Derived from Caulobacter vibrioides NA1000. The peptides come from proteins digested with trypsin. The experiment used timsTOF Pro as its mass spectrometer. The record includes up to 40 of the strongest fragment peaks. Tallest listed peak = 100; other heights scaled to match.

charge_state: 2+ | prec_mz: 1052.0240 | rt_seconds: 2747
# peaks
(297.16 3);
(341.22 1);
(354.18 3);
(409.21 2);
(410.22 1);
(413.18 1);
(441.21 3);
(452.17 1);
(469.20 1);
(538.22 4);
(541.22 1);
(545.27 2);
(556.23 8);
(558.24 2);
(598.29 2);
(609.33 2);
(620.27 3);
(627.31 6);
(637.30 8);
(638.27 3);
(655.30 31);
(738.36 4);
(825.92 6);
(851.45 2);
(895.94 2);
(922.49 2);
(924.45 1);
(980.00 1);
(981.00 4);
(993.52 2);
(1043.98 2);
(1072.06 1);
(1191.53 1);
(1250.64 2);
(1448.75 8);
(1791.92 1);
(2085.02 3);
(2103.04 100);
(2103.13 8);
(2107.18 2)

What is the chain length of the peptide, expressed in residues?
20 residues long.

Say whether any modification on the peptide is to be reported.
Modifications to report: none.

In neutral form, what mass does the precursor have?
The expression (m/z − 1.00728) × 2 evaluates to 2102.033 Da.

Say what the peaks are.
internal PAQ at 297.16; internal GPAQ at 354.18; y3 at 409.21; b5 at 441.21; b6-H2O at 538.22; b6 at 556.23; internal PTAWAA at 598.29; y5 at 609.33; a7 at 627.31; b7-H2O at 637.30; b7-NH3 at 638.27; b7 at 655.30; y6 at 738.36; y7 at 851.45; y16^2 at 895.94; y8 at 922.49; b10 at 924.45; y18^2 at 980.00; y9 at 993.52; y11 at 1250.64; y13 at 1448.75; precursor at 2103.04

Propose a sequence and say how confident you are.
SGPAQDVPTAWAAIETVFDK
Estimated confidence: very strong
Competing matches: none in contention